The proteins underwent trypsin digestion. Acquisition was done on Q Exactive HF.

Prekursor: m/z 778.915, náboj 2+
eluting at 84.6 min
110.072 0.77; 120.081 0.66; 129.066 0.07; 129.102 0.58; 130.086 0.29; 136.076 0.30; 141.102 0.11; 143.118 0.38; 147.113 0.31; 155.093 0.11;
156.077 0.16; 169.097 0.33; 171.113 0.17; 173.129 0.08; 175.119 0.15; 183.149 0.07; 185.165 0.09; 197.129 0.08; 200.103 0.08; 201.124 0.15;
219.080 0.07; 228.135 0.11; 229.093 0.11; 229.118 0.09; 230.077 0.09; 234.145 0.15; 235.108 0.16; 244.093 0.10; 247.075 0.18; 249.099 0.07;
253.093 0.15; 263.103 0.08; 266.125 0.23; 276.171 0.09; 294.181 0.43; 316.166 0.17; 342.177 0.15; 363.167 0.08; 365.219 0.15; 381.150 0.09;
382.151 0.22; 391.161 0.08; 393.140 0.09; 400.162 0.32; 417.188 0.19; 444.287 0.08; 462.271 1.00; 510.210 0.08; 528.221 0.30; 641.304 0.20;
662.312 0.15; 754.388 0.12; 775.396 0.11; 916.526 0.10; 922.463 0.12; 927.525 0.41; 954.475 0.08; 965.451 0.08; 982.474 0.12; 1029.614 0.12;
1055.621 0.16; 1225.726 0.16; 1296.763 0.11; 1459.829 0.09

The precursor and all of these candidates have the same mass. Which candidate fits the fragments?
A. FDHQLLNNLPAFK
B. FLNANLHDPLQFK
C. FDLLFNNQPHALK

A: FDHQLLNNLPAFK. How many b and y ions match? 12 for A, 2 for B and 2 for C.

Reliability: 99%
Peaks accounted for: 462.271 is y4, 110.072 is Imm-H, 120.081 is Imm-F, 129.102 is y1-H2O, 294.181 is y2, 169.097 is int. PA, 400.162 is b3, 147.113 is y1, 528.221 is b4, 130.086 is y1-NH3, 266.125 is int. HQ, 382.151 is b3-H2O, 641.304 is b5, 316.166 is int. PAF, 235.108 is a2, 342.177 is int. LNN, 365.219 is y3, 253.093 is int. DH, 982.474 is b8, 1029.614 is y9, 754.388 is b6, 228.135 is int. LN, 229.093 is int. NN, 141.102 is int. PA-CO, 916.526 is y8, 276.171 is y2-H2O, 381.150 is int. DHQ, 965.451 is b8-NH3, 510.210 is b4-H2O, 263.103 is b2, 954.475 is a8